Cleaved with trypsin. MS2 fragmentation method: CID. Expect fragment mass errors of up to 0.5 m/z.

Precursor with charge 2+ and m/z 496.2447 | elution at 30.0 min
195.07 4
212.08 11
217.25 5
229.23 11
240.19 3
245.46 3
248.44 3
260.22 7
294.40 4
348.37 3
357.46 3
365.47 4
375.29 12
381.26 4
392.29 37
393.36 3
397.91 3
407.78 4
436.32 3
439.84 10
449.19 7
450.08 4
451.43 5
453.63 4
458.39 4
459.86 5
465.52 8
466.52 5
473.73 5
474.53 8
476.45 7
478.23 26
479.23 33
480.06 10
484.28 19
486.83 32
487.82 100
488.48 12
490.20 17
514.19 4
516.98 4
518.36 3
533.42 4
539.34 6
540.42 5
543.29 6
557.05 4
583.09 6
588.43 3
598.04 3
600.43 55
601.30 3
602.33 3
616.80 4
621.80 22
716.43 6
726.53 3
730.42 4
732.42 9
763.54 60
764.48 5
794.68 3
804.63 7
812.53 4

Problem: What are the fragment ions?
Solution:
260.22,y2
375.29,y3
600.43,y6
763.54,y7
229.23,b2
392.29,b3
449.19,b4
732.42,b7
212.08,b2-NH3
518.36,a5
486.83,precursor-H2O++
393.36,b3 M+1
601.30,y6 M+1
764.48,y7 M+1

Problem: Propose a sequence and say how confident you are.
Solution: {"NNYGPADLK": "strong, 90%"}

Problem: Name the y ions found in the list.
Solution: y2, y3, y6 and y7.

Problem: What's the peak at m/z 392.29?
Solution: The peak at m/z 392.29 is b3: the first 3 residues (NNY), charge 1+.

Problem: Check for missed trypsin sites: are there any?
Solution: Missed cleavages: none.